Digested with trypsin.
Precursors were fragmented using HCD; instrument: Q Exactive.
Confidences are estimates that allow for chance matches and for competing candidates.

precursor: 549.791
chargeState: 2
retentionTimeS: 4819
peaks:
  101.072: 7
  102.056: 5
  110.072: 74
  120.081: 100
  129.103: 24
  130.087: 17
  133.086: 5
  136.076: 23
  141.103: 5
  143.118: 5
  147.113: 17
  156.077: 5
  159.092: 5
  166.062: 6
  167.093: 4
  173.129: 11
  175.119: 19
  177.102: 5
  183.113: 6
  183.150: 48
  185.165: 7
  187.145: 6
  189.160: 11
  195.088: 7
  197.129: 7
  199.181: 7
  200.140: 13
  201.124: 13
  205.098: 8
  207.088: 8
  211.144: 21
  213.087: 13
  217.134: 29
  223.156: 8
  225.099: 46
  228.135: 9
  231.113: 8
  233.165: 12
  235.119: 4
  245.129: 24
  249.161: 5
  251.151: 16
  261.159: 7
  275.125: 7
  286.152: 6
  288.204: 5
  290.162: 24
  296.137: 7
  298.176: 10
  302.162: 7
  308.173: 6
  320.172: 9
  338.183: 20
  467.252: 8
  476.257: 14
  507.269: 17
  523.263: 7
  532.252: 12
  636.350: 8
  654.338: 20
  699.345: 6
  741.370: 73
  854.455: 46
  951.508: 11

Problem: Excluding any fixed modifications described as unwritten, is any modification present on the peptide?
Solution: No, there is none to report.

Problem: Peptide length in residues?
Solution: 9 residues.

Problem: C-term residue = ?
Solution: It is arginine (R).

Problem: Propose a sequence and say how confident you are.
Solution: FPLSFGFQR, 0.99

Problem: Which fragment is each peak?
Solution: 175.119 is y1 | 507.269 is y4 | 654.338 is y5 | 741.370 is y6 | 854.455 is y7 | 951.508 is y8 | 476.257 is y8²⁺ | 245.129 is b2 | 286.152 is y2-NH3 | 467.252 is y8-H2O²⁺ | 217.134 is a2 | 298.176 is int PLS | 101.072 is imm(Q) | 120.081 is imm(F)

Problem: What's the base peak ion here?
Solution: At m/z 120.081 the ion is imm(F), which denotes the immonium ion of phenylalanine.